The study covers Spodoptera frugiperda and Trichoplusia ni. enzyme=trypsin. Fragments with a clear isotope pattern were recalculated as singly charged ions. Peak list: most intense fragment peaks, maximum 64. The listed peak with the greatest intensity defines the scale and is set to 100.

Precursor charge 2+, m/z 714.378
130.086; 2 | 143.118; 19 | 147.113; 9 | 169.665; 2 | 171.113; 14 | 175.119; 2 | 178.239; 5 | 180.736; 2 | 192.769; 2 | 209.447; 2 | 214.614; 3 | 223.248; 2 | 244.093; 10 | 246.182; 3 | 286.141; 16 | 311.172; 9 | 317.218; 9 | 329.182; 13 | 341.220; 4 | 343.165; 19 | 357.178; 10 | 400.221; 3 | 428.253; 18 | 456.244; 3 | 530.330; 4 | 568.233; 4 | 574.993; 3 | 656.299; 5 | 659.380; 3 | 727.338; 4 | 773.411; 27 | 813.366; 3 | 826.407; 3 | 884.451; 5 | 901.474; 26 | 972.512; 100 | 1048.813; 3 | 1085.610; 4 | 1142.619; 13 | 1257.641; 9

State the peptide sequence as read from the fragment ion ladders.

A precursor at m/z 714.378 with charge 2+ means a neutral mass of 1426.741 Da.

Here is the y series, read from the C-terminus and starting from water plus a proton (19.018):
y1 147.113: +128.095 = K
y2 246.182: +99.069 = V
y3 317.218: +71.036 = A
y5 530.330: +213.112 = a gap, perhaps G + R, or N + V
y6 659.380: +129.050 = E
y7 773.411: +114.031 = N
y8 901.474: +128.063 = Q
y9 972.512: +71.038 = A
y10 1085.610: +113.098 = L/I
y11 1142.619: +57.009 = G
y12 1257.641: +115.022 = maybe D
Interval from the last y ion to the full peptide (MH+): 170.11 = a gap, perhaps A + V, or G + L/I

b series (read from the N-terminus; start 1.007, a proton):
b2 171.113: +170.106 = a gap, perhaps A + V, or G + L/I
b3 286.141: +115.028 = maybe D
b4 343.165: +57.024 = G
b5 456.244: +113.079 = L/I

So far the sequence reads <gap 170.106><gap 115.028>GLAQNE<gap 213.112>AVK, with masses in place of the unread parts. I and L are not distinguished.

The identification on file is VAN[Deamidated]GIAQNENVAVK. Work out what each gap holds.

VA weighs 170.106, for the gap of 170.106.
N[Deamidated] weighs 115.027, for the gap of 115.028.
NV weighs 213.111, for the gap of 213.112.
Total: 1426.742 Da calculated, 1426.741 Da from the precursor.

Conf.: very strong
Marked peaks: 147.113 = y1, 246.182 = y2, 317.218 = y3, 530.330 = y5, 659.380 = y6, 773.411 = y7, 901.474 = y8, 972.512 = y9, 1085.610 = y10, 1142.619 = y11, 1257.641 = y12, 171.113 = b2, 286.141 = b3, 343.165 = b4, 456.244 = b5, 130.086 = y1-NH3, 884.451 = y8-NH3, 143.118 = a2, 428.253 = a5, 244.093 = int. NE, 357.178 = int. AN[Deamidated]GI